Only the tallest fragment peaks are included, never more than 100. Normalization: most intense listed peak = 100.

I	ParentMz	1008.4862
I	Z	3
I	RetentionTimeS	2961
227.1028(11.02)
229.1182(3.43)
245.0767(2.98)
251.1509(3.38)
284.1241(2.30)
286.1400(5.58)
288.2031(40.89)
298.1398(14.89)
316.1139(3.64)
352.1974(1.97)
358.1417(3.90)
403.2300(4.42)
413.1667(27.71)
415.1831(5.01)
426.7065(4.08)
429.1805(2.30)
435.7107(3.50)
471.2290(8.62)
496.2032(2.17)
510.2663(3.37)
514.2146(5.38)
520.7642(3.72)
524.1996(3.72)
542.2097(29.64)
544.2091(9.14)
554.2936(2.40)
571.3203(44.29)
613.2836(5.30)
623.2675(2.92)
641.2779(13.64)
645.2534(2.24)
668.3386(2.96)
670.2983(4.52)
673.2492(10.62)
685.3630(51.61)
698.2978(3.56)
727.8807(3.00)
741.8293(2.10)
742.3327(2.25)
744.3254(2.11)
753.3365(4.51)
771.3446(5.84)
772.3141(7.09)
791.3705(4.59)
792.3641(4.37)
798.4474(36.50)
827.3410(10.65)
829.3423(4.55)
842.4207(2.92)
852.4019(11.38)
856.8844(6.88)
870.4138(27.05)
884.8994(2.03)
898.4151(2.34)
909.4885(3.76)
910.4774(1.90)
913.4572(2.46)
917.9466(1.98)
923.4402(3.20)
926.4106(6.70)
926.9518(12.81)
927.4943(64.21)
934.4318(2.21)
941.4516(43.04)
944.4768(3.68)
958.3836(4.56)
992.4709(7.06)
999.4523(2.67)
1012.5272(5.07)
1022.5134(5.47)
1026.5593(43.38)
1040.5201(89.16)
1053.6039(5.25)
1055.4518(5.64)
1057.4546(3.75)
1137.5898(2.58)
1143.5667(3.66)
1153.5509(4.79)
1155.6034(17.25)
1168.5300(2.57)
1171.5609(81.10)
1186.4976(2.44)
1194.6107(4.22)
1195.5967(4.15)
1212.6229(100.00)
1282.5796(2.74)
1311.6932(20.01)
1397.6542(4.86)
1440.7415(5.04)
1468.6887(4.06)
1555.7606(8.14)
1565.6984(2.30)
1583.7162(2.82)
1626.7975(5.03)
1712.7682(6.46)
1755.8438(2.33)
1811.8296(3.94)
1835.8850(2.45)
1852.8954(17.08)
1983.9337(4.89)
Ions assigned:
y2+ +LR: 288.2031
y3+ +D: 403.2300
y5+ +PA: 571.3203
y6+ +N: 685.3630
y7+ +I: 798.4474
y8+ +E: 927.4943
y9+ +V: 1026.5593
y10+ +E: 1155.6034
y11+ +G: 1212.6229
y12+ +V: 1311.6932
y13+ +E: 1440.7415
y14+ +D: 1555.7606
y15+ +A: 1626.7975
y16+ +E: 1755.8438
y17+ +P: 1852.8954
y17++: 926.9518
y18+ +M: 1983.9337
y18++: 992.4709
b2+ +IH: 251.1509
b3+ +T: 352.1974
b5+ +SA: 510.2663
b6+ +C[Carbamidomethyl]: 670.2983
b7+ +T: 771.3446
b8+ +V: 870.4138
b8++: 435.7107
b9+ +A: 941.4516
b9++: 471.2290
b10+ +V: 1040.5201
b10++: 520.7642
b11+ +M: 1171.5609
b13+ +PE: 1397.6542
b14+ +A: 1468.6887
b15+ +D: 1583.7162
b15++: 792.3641
b16+ +E: 1712.7682
b16++: 856.8844
b17+ +V: 1811.8296
b19++ +GE: 999.4523
y5-NH3+: 554.2936
y6-NH3+: 668.3386
y10-H2O+: 1137.5898
y11-H2O+: 1194.6107
y11-NH3+: 1195.5967
y17-H2O++: 917.9466
b7-H2O+: 753.3365
b8-H2O+: 852.4019
b8-H2O++: 426.7065
b9-H2O+: 923.4402
b10-H2O+: 1022.5134
b11-H2O+: 1153.5509
b15-H2O+: 1565.6984
a8+: 842.4207
a9+: 913.4572
a10+: 1012.5272
a11+: 1143.5667
PE internal: 227.1028
EV internal: 229.1182
DE internal: 245.0767
PAD internal: 284.1241
EVG internal: 286.1400
PEA internal: 298.1398
EAD internal: 316.1139
MPE internal: 358.1417
PEAD internal: 413.1667
ADEV internal: 415.1831
MPEA internal: 429.1805
PEADE internal: 542.2097
PEADEV internal: 641.2779
First choice: IHTSAC[Carbamidomethyl]TVAVMPEADEVGEVEINPADLR, probability 0.99
Chemical formula: C127H207N35O46S2
Backbone bonds with an ion: 23 of 27
Protein: Peptide chain release factor 1 (prfA, A0AAE5ZHF3)
Residues: 196-223
Protein's organism: Cupriavidus necator
Neutral mass: 3022.437 Da
Stretches of unproven order: I1-H2, S4-A5, P24-A25, L27-R28

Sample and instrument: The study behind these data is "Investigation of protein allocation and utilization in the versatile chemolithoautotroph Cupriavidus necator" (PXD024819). Species sampled: Cupriavidus necator H16. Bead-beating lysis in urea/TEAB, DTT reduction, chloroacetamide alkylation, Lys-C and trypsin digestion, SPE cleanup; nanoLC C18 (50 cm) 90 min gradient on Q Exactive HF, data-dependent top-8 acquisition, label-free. The protease here was trypsin. Recorded with HCD fragmentation (instrument: Q Exactive HF).